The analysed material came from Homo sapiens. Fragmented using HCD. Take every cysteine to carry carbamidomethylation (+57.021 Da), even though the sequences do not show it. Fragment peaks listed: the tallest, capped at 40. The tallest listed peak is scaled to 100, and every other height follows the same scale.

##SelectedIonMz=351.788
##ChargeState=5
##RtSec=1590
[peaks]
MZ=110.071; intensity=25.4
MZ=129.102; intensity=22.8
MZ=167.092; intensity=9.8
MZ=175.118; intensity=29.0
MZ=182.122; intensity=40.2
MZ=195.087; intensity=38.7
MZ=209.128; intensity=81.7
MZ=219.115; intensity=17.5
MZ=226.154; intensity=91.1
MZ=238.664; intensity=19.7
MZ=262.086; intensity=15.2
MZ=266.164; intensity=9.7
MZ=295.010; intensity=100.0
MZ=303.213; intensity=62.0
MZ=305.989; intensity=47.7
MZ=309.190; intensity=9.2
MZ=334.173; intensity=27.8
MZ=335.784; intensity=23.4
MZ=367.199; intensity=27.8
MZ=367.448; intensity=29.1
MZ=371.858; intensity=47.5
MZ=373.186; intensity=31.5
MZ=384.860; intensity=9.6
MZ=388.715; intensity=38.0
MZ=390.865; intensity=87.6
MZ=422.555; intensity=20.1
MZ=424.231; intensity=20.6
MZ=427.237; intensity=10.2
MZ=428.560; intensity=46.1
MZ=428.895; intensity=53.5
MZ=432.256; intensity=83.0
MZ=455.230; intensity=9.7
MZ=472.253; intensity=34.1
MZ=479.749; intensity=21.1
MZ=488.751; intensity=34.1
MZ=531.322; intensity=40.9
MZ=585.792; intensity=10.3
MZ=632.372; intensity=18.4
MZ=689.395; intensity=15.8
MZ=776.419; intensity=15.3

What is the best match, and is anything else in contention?
#1 KPM(ox)VLGHEASGTVEKVG	90%

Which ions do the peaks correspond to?
b2 (226.15) | y12+++ (390.87) | b2-NH3 (209.13) | y13+++ iso1 (428.90) | y11+++ (371.86) | y13+++ (428.56) | y5 (531.32) | internal-GH (195.09) | y8++ (388.72) | b4 (472.25) | y10++ (488.75) | b3 (373.19) | immonium H (110.07) | y10-H2O++ (479.75) | y9++ (424.23) | y6 (632.37) | y7 (689.40) | y8 (776.42) | y12++ (585.79) | internal-GH-CO (167.09) | b4-NH3 (455.23) | y5++ (266.16)

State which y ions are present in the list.
y5, y6, y7, y8, y9, y10, y11, y12 and y13.